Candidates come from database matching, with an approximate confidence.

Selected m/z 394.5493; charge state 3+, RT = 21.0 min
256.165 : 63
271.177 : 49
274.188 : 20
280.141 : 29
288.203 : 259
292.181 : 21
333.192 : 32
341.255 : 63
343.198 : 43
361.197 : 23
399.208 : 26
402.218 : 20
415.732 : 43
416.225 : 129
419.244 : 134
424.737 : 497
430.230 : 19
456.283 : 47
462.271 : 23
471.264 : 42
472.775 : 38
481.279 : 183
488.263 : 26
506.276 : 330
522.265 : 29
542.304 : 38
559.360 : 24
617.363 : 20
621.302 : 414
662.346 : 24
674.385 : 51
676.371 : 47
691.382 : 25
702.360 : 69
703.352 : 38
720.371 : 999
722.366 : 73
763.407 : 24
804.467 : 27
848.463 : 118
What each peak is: {"y2-NH3": 271.177, "y2": 288.203, "int(IKV)": 341.255, "int(KVD)": 343.198, "y3-NH3": 402.218, "y7-H2O²⁺": 415.732, "y7-NH3²⁺": 416.225, "y3": 419.244, "y7²⁺": 424.737, "int(KVDS)": 430.230, "int(IKVD)": 456.283, "b4": 462.271, "y8²⁺": 481.279, "y4-H2O": 488.263, "y4": 506.276, "y5": 621.302, "b6": 676.371, "y6-H2O": 702.360, "y6": 720.371, "y7": 848.463}
Peptide call: GYIKVDSMLR
Estimated confidence: 99%
PTMs: none
Formula: C52H88N14O15S
Precursor error: -1.1 ppm
Intensity explained: 84%
Cleavages seen: 7 of 9
Residues the ladder does not order: G1-Y2, L9-R10

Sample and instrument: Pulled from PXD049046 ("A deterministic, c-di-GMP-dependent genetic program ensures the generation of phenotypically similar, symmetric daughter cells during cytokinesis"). Organism(s): Myxococcus xanthus. The sample: material: cells; treatment: biotin 100 µM and cephalexin 35 µg/ml; time: 4 h; medium: 1% CTT liquid medium; extract: streptavidin enrichment of biotinylated proteins, on-bead tryptic digest. Digestion protease: trypsin. The instrument in this experiment was Orbitrap Exploris 480; ions were fragmented by HCD.